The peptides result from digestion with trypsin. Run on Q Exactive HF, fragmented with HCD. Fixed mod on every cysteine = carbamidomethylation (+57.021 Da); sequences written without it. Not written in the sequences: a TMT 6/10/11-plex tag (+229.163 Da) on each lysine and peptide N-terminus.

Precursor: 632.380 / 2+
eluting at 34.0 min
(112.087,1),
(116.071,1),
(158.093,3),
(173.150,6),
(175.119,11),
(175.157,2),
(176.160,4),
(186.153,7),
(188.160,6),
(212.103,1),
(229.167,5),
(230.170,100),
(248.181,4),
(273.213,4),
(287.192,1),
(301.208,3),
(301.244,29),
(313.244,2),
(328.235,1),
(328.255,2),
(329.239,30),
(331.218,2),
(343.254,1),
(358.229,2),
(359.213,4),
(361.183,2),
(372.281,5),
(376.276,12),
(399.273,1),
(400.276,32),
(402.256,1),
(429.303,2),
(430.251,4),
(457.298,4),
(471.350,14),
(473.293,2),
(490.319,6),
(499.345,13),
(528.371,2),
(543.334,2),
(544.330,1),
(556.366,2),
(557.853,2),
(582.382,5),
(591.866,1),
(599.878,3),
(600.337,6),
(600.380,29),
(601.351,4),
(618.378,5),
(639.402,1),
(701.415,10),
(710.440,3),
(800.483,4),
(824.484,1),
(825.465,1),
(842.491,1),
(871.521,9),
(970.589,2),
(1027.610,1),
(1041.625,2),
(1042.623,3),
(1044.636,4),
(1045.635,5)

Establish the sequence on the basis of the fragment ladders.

Converting the precursor at m/z 632.380 (2+) to neutral mass gives 1262.745 Da.

Start at 19.018 (water plus a proton) and follow the y series from the C-terminus:
y1 376.276: +357.258 = K(+229.16)
y2 490.319: +114.043 = N
y3 618.378: +128.059 = Q
Beyond the last y ion, up to the whole peptide (MH+): 645.37 = a gap that this step does not resolve

The b series is read from the N-terminus and starts from a proton (1.007):
b1 329.239: +328.232 = V with the terminal +229.16
b2 400.276: +71.037 = A
b3 499.345: +99.069 = V

b 499.345 plus y 618.378 differs from the neutral mass plus two protons by 147.04 = M(+15.99)

The match is the peptide VAVM(+15.99)QNK. Its calculated mass is 1262.742 Da.

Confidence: very high
Fragment annotation:
mz,ion
376.276,y1
490.319,y2
618.378,y3
329.239,b1
400.276,b2
499.345,b3
473.293,y2-NH3
601.351,y3-NH3
701.415,y4-CH4SO
800.483,y5-CH4SO
871.521,y6-CH4SO
582.382,b4-CH4SO
710.440,b5-CH4SO
824.484,b6-CH4SO
301.244,a1
372.281,a2
471.350,a3
600.380,p-CH4SO^2
230.170,whole tag